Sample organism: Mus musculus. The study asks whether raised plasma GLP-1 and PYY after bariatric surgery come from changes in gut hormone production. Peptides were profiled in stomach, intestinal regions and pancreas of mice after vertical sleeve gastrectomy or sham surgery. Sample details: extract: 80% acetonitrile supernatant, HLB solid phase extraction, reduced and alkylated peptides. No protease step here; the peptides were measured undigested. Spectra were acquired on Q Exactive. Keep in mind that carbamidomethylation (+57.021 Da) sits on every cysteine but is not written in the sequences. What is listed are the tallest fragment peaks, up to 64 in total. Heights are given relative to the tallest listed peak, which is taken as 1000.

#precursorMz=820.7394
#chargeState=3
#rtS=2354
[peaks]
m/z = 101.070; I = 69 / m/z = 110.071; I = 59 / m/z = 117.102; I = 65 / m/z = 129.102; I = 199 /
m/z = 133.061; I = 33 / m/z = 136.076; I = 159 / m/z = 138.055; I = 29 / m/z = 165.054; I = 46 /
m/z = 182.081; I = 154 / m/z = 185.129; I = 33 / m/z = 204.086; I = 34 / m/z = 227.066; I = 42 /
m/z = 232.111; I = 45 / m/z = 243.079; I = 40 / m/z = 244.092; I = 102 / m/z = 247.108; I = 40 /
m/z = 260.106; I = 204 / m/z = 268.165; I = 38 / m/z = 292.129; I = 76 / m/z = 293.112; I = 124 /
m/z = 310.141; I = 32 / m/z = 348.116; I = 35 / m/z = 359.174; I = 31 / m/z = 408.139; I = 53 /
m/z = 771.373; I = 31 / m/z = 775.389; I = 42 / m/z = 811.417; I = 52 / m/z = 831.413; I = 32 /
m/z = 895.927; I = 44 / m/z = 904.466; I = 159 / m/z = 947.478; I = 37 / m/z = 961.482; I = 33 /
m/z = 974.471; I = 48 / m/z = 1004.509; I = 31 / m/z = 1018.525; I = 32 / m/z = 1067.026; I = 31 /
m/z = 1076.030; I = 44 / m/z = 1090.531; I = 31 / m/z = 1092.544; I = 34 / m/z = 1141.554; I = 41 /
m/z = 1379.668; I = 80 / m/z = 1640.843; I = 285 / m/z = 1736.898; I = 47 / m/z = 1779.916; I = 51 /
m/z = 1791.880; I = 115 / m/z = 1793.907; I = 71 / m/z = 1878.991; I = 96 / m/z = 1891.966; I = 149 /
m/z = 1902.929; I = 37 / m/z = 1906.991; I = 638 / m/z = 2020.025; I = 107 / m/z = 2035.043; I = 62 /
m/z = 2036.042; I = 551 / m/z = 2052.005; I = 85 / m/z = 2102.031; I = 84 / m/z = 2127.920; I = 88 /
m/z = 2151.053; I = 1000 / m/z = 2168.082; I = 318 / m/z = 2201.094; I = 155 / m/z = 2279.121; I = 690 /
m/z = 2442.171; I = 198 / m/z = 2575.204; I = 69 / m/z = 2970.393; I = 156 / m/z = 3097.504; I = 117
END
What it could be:
1. VCVTCSKKLAGQRFTAVEDQY	probable
Molecular formula: C105H170N30O34S2
Calculated monoisotopic mass: 2459.1937 Da
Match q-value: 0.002
Protein: Four and a half LIM domains protein 1 (Fhl1, P97447)
Residues the ladder does not order: V1-C2, T4-T15
Fragment assignments: 2151.053 -> b19, 2279.121 -> b20, 1906.991 -> b17, 2036.042 -> b18, 260.106 -> b2, 904.466 -> b16++, 136.076 -> immonium Y, 2201.094 -> y19, 182.081 -> y1, 293.112 -> y2-NH3, 244.092 -> int DQ, 1878.991 -> a17, 2102.031 -> y18, 292.129 -> y2-H2O, 101.070 -> immonium Q, 408.139 -> y3-NH3, 1736.898 -> b15, 232.111 -> a2, 1076.030 -> b19++, 1092.544 -> y19-NH3++, 185.129 -> int LA, 1018.525 -> b18++, 310.141 -> y2, 1067.026 -> b19-H2O++, 359.174 -> b3